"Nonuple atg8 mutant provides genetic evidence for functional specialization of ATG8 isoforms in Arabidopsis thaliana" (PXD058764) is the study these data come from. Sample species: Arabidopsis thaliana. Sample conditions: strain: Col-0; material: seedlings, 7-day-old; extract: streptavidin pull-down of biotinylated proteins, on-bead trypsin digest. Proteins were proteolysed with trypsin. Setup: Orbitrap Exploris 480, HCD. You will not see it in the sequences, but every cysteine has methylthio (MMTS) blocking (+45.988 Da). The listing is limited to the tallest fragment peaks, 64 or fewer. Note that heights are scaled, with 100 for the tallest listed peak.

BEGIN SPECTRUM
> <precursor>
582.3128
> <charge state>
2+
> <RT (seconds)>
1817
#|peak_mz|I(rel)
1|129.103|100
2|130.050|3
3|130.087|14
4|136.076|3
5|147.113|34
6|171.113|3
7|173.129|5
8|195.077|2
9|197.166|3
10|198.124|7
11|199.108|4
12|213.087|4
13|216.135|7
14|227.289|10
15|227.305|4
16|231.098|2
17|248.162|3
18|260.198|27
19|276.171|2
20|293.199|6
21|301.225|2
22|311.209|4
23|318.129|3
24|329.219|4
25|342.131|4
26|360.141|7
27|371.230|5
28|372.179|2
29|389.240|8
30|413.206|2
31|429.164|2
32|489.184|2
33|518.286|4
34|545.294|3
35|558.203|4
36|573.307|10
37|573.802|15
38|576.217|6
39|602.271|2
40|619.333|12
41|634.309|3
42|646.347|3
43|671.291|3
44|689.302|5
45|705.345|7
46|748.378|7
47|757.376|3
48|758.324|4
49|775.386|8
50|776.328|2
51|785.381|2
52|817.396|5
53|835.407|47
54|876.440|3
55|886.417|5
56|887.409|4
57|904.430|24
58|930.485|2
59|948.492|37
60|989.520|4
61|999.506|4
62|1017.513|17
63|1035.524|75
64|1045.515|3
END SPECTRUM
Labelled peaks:
147.113	y1 +K
260.198	y2 +L
389.240	y3 +E
518.286	y4 +E
619.333	y5 +T
748.378	y6 +E
835.407	y7 +S
948.492	y8 +I
1035.524	y9 +S
216.135	b2 +KS
329.219	b3 +I
545.294	b5 +SE
646.347	b6 +T
775.386	b7 +E
904.430	b8 +E
1017.513	b9 +L
129.103	y1-H2O
130.087	y1-NH3
371.230	y3-H2O
817.396	y7-H2O
930.485	y8-H2O
198.124	b2-H2O
199.108	b2-NH3
311.209	b3-H2O
757.376	b7-H2O
886.417	b8-H2O
887.409	b8-NH3
999.506	b9-H2O
301.225	a3
876.440	a8
989.520	a9
573.307	precursor-H2O²⁺
573.802	precursor-NH3²⁺
213.087	internal ET-H2O
231.098	internal ET
318.129	internal SET
342.131	internal ETE-H2O
360.141	internal ETE
372.179	internal EEL
489.184	internal ETEE
Best hit: KSISETEELK
Match probability: 0.99
Molecular formula: C49H86N12O20; Share of listed intensity explained: 86%; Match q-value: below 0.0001; Precursor neutral mass: 1162.611 Da